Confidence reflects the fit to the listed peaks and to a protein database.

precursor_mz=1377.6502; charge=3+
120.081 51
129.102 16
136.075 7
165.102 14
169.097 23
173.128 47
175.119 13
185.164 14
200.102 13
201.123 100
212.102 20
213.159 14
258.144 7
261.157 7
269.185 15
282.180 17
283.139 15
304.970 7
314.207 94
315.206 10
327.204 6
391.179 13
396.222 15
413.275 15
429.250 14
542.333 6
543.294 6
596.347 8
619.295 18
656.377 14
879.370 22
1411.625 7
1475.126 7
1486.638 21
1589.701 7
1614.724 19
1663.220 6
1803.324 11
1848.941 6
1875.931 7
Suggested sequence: SLLVNPALFLNPEDYNHLMGYDKPFTFDMEEVDEK (0.90)
Calculated mass: 4129.9329 Da | Matched intensity: 82% | Cleavages seen: 9 of 34 | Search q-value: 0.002 | Protein match: Transmembrane protein 70, mitochondrial (Tmem70, Q921N7) | Neutral mass: 4129.929 Da | Residues whose order the peaks leave open: S1-L2, N5-N11, P12-D22, P24-D28, M29-E30, E31-V32, D33-K35
Matched peaks: imm F at 120.081; y1-H2O at 129.102; imm Y at 136.075; int(PA) at 169.097; a2 at 173.128; int(LV-CO) at 185.164; b2 at 201.123; int(NP) at 212.102; int(LV) at 213.159; y2-H2O at 258.144; int(LF) at 261.157; int(PAL) at 282.180; int(NPA) at 283.139; b3 at 314.207; int(LVN) at 327.204; y3 at 391.179; int(NPAL) at 396.222; b4 at 413.275; int(PALF) at 429.250; int(PALFL) at 542.333; y5 at 619.295; int(PALFLN) at 656.377; y7 at 879.370; y24 2+ at 1475.126; y12 at 1486.638; y13 at 1614.724

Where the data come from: Taxonomy: Mus musculus. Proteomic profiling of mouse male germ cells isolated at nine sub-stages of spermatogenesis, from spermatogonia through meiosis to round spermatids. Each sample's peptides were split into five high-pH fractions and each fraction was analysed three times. Recorded for this sample: material: male germ cells; fraction: fraction 4. Proteins were subjected to digestion with trypsin. Instrument: Q Exactive HF; fragmentation: HCD.